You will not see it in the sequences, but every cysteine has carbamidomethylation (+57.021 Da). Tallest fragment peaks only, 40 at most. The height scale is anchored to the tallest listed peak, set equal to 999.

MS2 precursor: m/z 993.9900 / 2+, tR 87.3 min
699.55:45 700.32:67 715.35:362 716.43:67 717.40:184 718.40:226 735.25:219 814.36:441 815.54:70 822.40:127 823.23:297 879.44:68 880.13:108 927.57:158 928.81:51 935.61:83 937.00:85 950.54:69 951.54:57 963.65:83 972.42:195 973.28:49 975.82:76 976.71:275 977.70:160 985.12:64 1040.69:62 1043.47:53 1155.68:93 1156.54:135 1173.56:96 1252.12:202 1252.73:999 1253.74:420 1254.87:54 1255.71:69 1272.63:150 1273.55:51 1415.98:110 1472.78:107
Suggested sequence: DLDGNGYPDLIVGSFGVDK[+6.0201] [very high]
Molecular formula: C82[13C]6H133N21O31
Explained intensity: 67%
Bonds covered: 9 of 18
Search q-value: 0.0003
From protein: Integrin alpha-5 (Itga5, P11688)
Protein positions: 468-486
Precursor neutral mass: 1985.965 Da
Fragment matches: 699.55 (y13-H2O++), 715.35 (y7+), 716.43 (y7+ isotope), 717.40 (b7-H2O+), 718.40 (b7-NH3+), 735.25 (b7+), 814.36 (y8+ or b8-H2O+), 822.40 (y16++), 880.13 (y17++), 927.57 (y9+), 985.12 (precursor-H2O++), 1040.69 (y10+), 1043.47 (b10-NH3+), 1155.68 (y11+), 1156.54 (b11-NH3+), 1173.56 (b11+), 1252.73 (y12+), 1253.74 (y12+ isotope), 1255.71 (b12-NH3+), 1272.63 (b12+), 1273.55 (b12+ isotope), 1472.78 (y14+)

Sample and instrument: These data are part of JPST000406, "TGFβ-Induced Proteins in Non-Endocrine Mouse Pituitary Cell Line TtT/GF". Sample origin: Mus musculus. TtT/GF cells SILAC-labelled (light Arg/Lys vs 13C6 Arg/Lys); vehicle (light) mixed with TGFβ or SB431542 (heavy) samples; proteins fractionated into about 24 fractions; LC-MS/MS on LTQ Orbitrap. For digestion, trypsin was used. Measurements were performed with LTQ Orbitrap as the instrument. Low-resolution MS/MS; allow 0.5 m/z on fragment masses.